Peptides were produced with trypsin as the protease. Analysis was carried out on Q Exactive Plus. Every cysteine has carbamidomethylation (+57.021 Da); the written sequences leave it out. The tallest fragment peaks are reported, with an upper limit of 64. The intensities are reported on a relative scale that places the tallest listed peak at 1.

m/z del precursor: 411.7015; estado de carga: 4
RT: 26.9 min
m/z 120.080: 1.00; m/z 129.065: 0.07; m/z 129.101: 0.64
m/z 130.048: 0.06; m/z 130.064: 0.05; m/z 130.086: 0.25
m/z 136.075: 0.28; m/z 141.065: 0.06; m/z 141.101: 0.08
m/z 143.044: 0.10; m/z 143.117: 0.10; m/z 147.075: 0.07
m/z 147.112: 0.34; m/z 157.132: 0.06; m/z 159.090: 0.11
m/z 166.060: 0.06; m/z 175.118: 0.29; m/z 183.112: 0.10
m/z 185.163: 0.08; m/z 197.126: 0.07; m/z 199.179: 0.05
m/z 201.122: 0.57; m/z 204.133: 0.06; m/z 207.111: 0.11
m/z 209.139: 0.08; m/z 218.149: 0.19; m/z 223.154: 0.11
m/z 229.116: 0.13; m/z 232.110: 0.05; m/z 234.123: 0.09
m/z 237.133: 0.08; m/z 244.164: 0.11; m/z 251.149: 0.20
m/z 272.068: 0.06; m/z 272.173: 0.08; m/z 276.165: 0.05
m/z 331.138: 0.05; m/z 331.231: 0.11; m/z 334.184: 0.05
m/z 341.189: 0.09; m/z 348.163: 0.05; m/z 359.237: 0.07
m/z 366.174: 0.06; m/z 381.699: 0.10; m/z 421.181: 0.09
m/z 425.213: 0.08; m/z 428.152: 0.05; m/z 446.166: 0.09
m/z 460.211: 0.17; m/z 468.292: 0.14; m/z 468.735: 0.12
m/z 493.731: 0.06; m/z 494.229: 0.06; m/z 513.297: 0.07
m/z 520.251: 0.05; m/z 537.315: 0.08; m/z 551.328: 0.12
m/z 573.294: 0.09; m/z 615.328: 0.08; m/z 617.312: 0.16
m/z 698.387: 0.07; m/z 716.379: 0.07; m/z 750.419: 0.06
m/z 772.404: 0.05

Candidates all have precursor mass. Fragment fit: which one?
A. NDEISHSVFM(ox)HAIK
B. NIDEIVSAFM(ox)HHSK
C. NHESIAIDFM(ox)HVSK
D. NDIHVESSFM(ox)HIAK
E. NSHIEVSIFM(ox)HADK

It's D: NDIHVESSFM(ox)HIAK. Match counts for b and y ions: 5 for A, 1 for B, 2 for C, 8 for D and 1 for E.

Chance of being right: 99%
Peak annotations:
120.08 Imm-F
129.10 y(1)-H2O
130.09 y(1)-NH3
147.11 y(1)
201.12 y(2)-NH3
218.15 y(2)
331.23 y(3)
366.17 DIH internal
381.70 y(6)++
425.21 y(7)++
460.21 y(8)-NH3++
468.29 y(4)
468.74 y(8)++
551.33 y(5)-CH4SO
615.33 y(5)